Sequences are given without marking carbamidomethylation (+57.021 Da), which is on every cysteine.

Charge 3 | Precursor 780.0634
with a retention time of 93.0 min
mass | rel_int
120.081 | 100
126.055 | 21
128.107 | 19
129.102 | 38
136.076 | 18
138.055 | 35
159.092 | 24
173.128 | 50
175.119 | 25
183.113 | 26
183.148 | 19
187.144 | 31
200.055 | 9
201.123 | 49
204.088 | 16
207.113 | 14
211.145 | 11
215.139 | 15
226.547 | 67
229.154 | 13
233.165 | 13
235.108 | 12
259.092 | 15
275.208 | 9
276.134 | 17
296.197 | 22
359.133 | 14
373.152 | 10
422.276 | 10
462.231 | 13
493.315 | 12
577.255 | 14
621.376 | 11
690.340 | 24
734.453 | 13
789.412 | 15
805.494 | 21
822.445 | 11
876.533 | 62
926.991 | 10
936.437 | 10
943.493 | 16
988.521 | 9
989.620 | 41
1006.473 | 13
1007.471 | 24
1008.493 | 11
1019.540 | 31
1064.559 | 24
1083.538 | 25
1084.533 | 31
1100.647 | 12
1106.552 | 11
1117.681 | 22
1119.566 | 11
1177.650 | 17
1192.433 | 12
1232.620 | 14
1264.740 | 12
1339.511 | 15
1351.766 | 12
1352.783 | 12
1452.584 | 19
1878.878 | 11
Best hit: KVYEWGNELLVAM(ox)VIDATDR
Match confidence: near certain, 99%
Modified residues: oxidation on M13
Elemental formula: C104H164N26O33S
Mass error: +0.4 ppm
Matched intensity: 17%
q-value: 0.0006
Protein: Uncharacterized protein (Ferpe_1343, H9UD27)
Protein positions: 753-772
Neutral mass: 2337.168 Da
Stretches of unproven order: K1-E8, A17-D19
Marked peaks: Y immonium 136.076; W immonium 159.092; y1 175.119; b2-NH3 211.145; y4 462.231; y5 577.255; y6 690.340; y7 789.412; y8 936.437; b8 1006.473; y9 1007.471; y10 1106.552; b9 1119.566; b10 1232.620

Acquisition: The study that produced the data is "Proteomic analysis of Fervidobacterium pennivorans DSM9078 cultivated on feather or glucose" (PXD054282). The sample was obtained from Fervidobacterium pennivorans DSM 9078. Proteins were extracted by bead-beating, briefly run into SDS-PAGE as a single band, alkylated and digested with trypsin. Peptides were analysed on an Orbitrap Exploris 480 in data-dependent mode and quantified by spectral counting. Conditions of this sample: strain: DSM 9078; genome: CP003260. Enzyme used for proteolysis: trypsin. Instrument used: Orbitrap Exploris 480.